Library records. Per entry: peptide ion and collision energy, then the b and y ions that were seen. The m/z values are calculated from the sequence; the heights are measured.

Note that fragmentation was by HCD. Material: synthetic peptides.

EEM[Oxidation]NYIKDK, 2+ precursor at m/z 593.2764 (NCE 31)
147.113 55 y1
259.092 24 b2
262.140 98 y2
390.235 100 y3
406.128 12 b3
464.234 47 y7 2+
503.319 76 y4
528.755 20 y8 2+
666.382 45 y5
683.234 16 b5
780.425 73 y6
927.460 49 y7
1039.440 20 b8

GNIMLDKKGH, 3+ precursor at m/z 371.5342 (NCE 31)
156.077 71 y1
172.072 46 b2
213.098 34 y2
235.148 29 y4 2+
285.156 4 b3
292.661 19 y5 2+
341.193 36 y3
349.203 80 y6 2+
414.723 100 y7 2+
469.288 34 y4
471.265 22 y8 2+
584.315 69 y5
697.399 55 y6
828.440 13 y7

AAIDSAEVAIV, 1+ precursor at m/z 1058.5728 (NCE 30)
143.081 8 b2
256.166 13 b3
371.193 48 b4
458.225 62 b5
529.262 67 b6
658.304 100 b7
757.373 96 b8
828.410 62 b9
941.494 7 b10

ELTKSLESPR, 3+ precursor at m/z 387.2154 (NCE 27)
136.589 8 y2 2+
175.119 36 y1
180.106 7 y3 2+
243.134 4 b2
272.172 45 y2
280.158 3 b5 2+
359.204 95 y3
408.732 28 y7 2+
459.256 55 y8 2+
488.246 100 y4
515.798 23 y9 2+
601.330 13 y5
688.362 53 y6

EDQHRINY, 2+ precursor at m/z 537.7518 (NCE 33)
182.081 29 y1
245.077 8 b2
296.124 21 y2
333.651 18 b5 2+
351.688 24 y5 2+
373.135 5 b3
390.193 9 b6 2+
447.215 76 b7 2+
473.230 22 y7 2+
510.194 6 b4
565.309 69 y4
666.295 30 b5
702.368 100 y5
779.379 11 b6
830.427 31 y6
893.422 11 b7
945.454 10 y7

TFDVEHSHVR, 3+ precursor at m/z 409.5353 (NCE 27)
175.119 8 y1
249.123 7 b2
274.187 5 y2
318.172 21 y5 2+
364.150 2 b3
382.694 14 y6 2+
411.246 8 y3
432.228 22 y7 2+
489.741 100 y8 2+
498.278 26 y4
563.275 32 y9 2+
635.337 20 y5
764.380 14 y6
863.448 1 y7

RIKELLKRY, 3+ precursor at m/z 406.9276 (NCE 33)
182.081 11 y1
264.169 26 b4 2+
270.192 19 b2
290.184 9 y4 2+
320.711 17 b5 2+
338.182 16 y2
346.726 14 y5 2+
398.287 42 b3
441.300 3 b7 2+
466.277 92 y3
527.330 50 b4
579.361 100 y4
640.414 21 b5
692.445 33 y5
753.498 2 b6
821.488 11 y6

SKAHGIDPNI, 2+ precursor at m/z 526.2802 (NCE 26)
132.102 7 y1
216.134 3 b2
246.145 10 y2
287.171 2 b3
343.198 73 y3
355.185 5 b7 2+
403.711 7 b8 2+
424.230 15 b4
458.225 15 y4
460.733 60 b9 2+
481.252 3 b5
594.336 23 b6
628.330 5 y6
709.363 100 b7
765.389 3 y7
806.416 7 b8
836.426 5 y8
920.458 22 b9

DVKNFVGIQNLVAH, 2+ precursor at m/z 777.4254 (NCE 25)
156.077 100 y1
227.114 42 y2
326.182 17 y3
343.198 8 b3
457.241 17 b4
553.309 8 y5
604.309 25 b5
670.378 58 y12 2+
681.368 17 y6
703.377 25 b6
719.912 33 y13 2+
851.473 58 y8
950.542 33 y9
1097.610 17 y10
1211.653 33 y11
1327.737 8 b12
1398.774 17 b13

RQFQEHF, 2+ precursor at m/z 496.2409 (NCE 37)
166.086 34 y1
280.651 2 b4 2+
285.167 8 b2
303.145 26 y2
413.701 17 b6 2+
432.188 2 y3
432.235 18 b3
560.294 38 b4
689.337 100 b5
826.395 6 b6